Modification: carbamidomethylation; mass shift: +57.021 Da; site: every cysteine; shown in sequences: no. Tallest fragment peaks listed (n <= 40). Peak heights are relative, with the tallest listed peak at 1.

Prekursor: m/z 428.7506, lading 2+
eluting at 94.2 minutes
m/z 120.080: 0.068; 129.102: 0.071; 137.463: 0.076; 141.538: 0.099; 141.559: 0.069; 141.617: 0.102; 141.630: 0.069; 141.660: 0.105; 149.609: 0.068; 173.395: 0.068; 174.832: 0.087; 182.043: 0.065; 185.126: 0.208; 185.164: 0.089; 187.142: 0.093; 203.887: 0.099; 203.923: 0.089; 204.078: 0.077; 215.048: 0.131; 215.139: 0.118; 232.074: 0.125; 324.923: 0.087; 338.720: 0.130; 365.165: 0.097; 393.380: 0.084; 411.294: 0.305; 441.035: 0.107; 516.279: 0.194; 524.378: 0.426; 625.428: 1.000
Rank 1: ACTILLR(+10) - almost certain, 98%
Chemical formula: C30[13C]6H67N7[15N]4O10S
Theoretical neutral mass: 855.4876 Da
Explained intensity: 53%
Bonds covered: 4 of 6
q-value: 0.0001
Source protein: T-complex protein 1 subunit gamma (CCT3, P49368)
Protein's organism: Homo sapiens
Measured neutral mass: 855.487 Da
Order not fixed by the main ion series: A1-C2
Labelled peaks: 185.126 is y1, 411.294 is y3, 524.378 is y4, 625.428 is y5, 232.074 is b2, 204.078 is a2, 187.142 is internal TI-28, 215.139 is internal TI

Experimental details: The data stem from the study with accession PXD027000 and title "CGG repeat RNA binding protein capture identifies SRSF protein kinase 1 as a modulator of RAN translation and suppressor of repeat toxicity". The biological source of the sample is Homo sapiens. Experimental condition: strain: HEK293T; material: cells; extract: FLAG pull-down of PP7-tagged RNA. Digest: trypsin. Instrument used: Orbitrap Fusion. Fragmentation used: HCD.